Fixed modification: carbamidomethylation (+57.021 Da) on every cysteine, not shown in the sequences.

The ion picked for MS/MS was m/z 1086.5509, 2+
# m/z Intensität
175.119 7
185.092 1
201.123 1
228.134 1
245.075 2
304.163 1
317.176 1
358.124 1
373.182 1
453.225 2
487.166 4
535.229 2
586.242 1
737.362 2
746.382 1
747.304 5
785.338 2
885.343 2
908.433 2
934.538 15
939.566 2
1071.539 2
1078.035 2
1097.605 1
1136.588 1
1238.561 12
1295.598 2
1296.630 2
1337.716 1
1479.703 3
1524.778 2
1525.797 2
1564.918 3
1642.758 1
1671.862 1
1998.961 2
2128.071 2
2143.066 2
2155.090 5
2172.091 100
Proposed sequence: SREQFSTSISDGIAYIIER
Reliability: almost certain
Formula: C94H150N26O33
Intensity explained: 73%
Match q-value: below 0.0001
Precursor neutral mass: 2171.087 Da
Ion assignments:
y1	175.119
y2	304.163
b3	373.182
y8	934.538
prec-NH3++	1078.035
y10	1136.588
b11	1238.561
b12	1295.598
b14	1479.703
y14	1524.778
b15	1642.758
y15	1671.862
prec	2172.091

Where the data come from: Derived from Schistosoma mansoni. Experimental condition: material: male head; time: adult, 45 days after mouse infection; sex: male. Digestion: trypsin.